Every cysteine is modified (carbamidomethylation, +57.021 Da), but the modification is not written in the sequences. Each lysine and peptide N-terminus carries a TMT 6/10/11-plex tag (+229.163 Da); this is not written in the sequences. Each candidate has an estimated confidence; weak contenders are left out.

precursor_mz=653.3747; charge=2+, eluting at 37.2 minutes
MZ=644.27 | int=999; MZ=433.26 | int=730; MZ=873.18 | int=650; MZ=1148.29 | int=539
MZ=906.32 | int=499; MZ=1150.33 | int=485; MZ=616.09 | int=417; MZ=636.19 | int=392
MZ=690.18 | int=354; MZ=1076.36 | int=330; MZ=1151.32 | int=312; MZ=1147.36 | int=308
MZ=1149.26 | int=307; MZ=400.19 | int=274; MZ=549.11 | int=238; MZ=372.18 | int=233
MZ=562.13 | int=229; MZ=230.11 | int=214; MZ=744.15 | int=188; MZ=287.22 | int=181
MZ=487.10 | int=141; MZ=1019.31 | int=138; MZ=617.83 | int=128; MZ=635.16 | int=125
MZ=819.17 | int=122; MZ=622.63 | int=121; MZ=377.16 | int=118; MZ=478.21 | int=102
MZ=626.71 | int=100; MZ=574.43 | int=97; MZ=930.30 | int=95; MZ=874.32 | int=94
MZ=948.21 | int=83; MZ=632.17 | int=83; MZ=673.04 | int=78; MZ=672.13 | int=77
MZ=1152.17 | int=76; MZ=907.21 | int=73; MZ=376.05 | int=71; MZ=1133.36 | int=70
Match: GISEQEGK
Conf.: 99%
Mods: only the fixed ones
Formula: C50[13C]8H98N12[15N]2O19
Calculated mass: 1304.7342 Da
Precursor mass error: +0.5 ppm
Explained intensity: 57%
Protein: Adenylate cyclase type 8 (Adcy8, P97490)
Residues: 1155-1162
Residues whose order the peaks leave open: none
Ions assigned:
287.22,b1+
372.18,a2+
376.05,y1+
400.19,b2+
433.26,y2+
487.10,b3+
562.13,y3+
616.09,b4+
644.27,precursor-H2O++
672.13,y4-H2O+
673.04,y4-NH3+
690.18,y4+
744.15,b5+
819.17,y5+
873.18,b6+
874.32,b6+ 13C
906.32,y6+
907.21,y6+ 13C
930.30,b7+
1019.31,y7+

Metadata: The sample under study is from Mus musculus. Digestion: trypsin. For these spectra the fragmentation method was CID. The fragment scans are low resolution (about ±0.5 m/z).